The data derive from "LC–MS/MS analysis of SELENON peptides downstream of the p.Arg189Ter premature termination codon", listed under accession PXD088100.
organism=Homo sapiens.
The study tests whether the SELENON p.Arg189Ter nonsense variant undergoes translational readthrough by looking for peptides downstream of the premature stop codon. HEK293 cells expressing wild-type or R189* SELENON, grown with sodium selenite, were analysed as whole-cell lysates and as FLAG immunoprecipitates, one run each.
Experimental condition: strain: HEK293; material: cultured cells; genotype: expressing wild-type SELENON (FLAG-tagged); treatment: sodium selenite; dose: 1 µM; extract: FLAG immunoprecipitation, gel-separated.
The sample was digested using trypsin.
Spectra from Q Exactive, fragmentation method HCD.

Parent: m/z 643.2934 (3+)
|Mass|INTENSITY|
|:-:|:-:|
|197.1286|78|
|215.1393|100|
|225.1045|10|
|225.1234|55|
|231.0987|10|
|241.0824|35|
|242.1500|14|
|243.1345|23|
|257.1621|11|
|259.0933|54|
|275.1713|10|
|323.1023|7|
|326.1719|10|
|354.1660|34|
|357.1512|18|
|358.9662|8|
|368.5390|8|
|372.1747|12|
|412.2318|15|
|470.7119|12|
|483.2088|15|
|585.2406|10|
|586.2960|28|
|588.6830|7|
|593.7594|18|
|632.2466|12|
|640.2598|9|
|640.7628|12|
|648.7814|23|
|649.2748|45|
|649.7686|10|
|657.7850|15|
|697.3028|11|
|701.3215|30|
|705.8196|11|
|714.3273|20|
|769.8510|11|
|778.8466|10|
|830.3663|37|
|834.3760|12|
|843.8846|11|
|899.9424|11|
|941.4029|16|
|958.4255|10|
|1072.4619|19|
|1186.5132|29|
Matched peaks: 215.1393 is a2 | 225.1234 is b2-H2O | 231.0987 is internal EE-CO | 241.0824 is internal EE-H2O | 242.1500 is internal LQ | 243.1345 is b2 | 257.1621 is y2-H2O | 259.0933 is internal EE | 275.1713 is y2 | 354.1660 is b3-H2O | 357.1512 is internal QNN | 372.1747 is b3 | 412.2318 is y3 | 470.7119 is y8-H2O^2 | 483.2088 is b4-H2O | 585.2406 is y10-NH3^2 | 586.2960 is y5 | 593.7594 is y10^2 | 648.7814 is y11-H2O^2 | 649.2748 is y11-NH3^2 | 657.7850 is y11^2 | 701.3215 is y6 | 705.8196 is y12-NH3^2 | 714.3273 is y12^2 | 769.8510 is y13-H2O^2 | 778.8466 is y13^2 | 830.3663 is y7 | 834.3760 is y14-H2O^2 | 941.4029 is y8-NH3 | 958.4255 is y8 | 1072.4619 is y9 | 1186.5132 is y10
Ranking:
* ELEELQNNQEN(+0.98)SSHQK, secure, 99%
PTMs: deamidation on N11; Chemical formula: C77H122N24O34; Precursor error: +1.5 ppm; Matched intensity: 79%; Bond coverage: 12 of 15; Source protein: Selenoprotein N (SELENON, Q9NZV5); Measured neutral mass: 1926.858 Da; Residues the ladder does not order: E1-L2, Q15-K16